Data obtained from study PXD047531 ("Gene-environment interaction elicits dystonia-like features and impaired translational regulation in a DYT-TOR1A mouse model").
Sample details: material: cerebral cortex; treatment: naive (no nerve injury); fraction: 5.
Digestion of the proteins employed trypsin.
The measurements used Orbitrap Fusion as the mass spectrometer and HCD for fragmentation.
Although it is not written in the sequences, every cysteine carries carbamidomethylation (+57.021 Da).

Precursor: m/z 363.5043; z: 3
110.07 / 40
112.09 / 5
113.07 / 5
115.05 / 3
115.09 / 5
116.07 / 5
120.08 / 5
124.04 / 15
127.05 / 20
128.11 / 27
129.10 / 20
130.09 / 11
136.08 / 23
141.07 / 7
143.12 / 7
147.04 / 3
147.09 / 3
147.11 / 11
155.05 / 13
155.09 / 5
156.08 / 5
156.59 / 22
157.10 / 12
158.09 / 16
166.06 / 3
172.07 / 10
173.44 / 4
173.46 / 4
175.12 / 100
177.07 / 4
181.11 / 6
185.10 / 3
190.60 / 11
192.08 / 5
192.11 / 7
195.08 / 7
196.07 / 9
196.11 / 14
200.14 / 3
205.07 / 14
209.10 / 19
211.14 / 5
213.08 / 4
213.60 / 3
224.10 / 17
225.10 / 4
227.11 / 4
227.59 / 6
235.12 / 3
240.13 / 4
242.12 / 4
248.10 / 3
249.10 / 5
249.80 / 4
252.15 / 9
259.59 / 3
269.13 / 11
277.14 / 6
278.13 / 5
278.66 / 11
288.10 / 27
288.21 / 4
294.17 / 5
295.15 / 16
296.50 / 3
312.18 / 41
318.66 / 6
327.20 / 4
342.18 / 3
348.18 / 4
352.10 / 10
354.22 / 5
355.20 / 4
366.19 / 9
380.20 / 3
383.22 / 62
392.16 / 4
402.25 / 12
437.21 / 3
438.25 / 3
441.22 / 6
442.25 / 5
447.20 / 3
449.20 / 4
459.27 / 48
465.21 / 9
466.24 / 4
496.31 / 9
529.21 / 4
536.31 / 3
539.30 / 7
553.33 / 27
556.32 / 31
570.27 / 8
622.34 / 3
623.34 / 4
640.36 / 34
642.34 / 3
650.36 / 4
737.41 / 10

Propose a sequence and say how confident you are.
M(+15.99)GM(+15.99)PSGLAHR, probability 99%

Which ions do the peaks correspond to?
Imm-H (110.07); Imm-R-NH3 (112.09); b2-CH4SO (141.07); y2^2 (156.59); y1-NH3 (158.09); y1 (175.12); a2 (177.07); y3^2 (192.11); b2 (205.07); internal PSG-H2O (224.10); internal PSG (242.12); b3-CH4SO (288.10); y2-H2O (294.17); y2-NH3 (295.15); y2 (312.18); b3 (352.10); internal PSGL (355.20); y3-NH3 (366.19); y3 (383.22); y4 (496.31); b6-CH4SO (529.21); y5-NH3 (536.31); y5 (553.33); y6-H2O (622.34); y6-NH3 (623.34); y6 (640.36); y7 (737.41)

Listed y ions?
y1, y2, y3, y4, y5, y6 and y7.

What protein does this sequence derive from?
Pyrroline-5-carboxylate reductase 3 (Pycr3, Q9DCC4), residues 198 to 207.

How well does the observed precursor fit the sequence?
theoretical_mz=363.5040; error=+0.7 ppm.

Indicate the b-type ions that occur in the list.
b2 and b3.